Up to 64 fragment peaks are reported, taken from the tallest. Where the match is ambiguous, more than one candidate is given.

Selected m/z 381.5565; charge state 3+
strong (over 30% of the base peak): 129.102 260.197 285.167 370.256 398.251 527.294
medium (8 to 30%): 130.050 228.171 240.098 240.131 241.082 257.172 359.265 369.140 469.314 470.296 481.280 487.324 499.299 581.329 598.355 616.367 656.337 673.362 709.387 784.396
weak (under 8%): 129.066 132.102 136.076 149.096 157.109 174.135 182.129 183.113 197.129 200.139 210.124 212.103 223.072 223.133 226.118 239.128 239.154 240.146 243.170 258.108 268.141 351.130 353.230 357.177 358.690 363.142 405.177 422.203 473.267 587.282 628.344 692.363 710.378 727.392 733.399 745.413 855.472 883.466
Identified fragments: 132.10 -> y(1) +L | 260.20 -> y(2) +K | 359.27 -> y(3) +V | 487.32 -> y(4) +Q | 616.37 -> y(5) +E | 745.41 -> y(6) +E | 285.17 -> b(2) +RQ | 398.25 -> b(3) +L | 527.29 -> b(4) +E | 656.34 -> b(5) +E | 784.40 -> b(6) +Q | 883.47 -> b(7) +V | 243.17 -> y(2)-NH3 | 469.31 -> y(4)-H2O | 470.30 -> y(4)-NH3 | 598.36 -> y(5)-H2O | 727.39 -> y(6)-H2O | 268.14 -> b(2)-NH3 | 257.17 -> a(2) | 370.26 -> a(3) | 499.30 -> a(4) | 628.34 -> a(5) | 855.47 -> a(7) | 228.17 -> int VK | 240.10 -> int EQ-H2O | 258.11 -> int EQ | 357.18 -> int EQV
ID: RQLEEQVKL - 0.99
Mods: none
Molecular formula: C49H87N15O16
Monoisotopic mass: 1141.6455 Da
Precursor mass error: +1.9 ppm
Intensity explained: 67%
Bonds covered: 7 of 8
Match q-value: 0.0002
From protein: KN motif and ankyrin repeat domain-containing protein 2 (KANK2, Q63ZY3)
Measured neutral mass: 1141.648 Da

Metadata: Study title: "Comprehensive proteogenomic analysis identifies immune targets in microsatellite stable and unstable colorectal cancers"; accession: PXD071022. The sample derives from Homo sapiens. Sample details: material: primary tumor tissue (colon); clinical group: gastrointestinal stromal tumor; extract: HLA class I peptides (W6/32 immunoprecipitation). Protease digestion: not performed. Spectra from Orbitrap Ascend.